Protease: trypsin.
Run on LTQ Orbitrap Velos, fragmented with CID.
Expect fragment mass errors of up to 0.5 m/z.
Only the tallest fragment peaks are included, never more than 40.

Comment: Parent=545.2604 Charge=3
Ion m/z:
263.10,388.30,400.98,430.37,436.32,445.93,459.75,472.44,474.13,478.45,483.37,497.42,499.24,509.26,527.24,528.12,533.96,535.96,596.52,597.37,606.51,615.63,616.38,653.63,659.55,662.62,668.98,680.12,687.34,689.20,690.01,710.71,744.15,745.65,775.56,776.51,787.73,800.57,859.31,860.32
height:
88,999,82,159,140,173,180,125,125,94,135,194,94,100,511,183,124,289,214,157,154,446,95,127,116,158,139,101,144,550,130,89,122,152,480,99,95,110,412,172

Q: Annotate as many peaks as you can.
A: 388.30 y6^2, 430.37 b7^2, 436.32 y3, 445.93 y7^2, 483.37 b4, 662.62 y11^2, 775.56 y6, 776.51 y6+i, 859.31 b7, 860.32 b7+i

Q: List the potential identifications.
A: YFATNFDPEINFR
Conf.: confident
Not ruled out: none in contention

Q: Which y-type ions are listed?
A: y3, y6, y7 and y11.

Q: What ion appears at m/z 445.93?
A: For m/z 445.93, the assignment is y7^2: the last 7 residues (DPEINFR), charge 2+.

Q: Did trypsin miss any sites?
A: No site was missed.

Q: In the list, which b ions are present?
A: b4 and b7.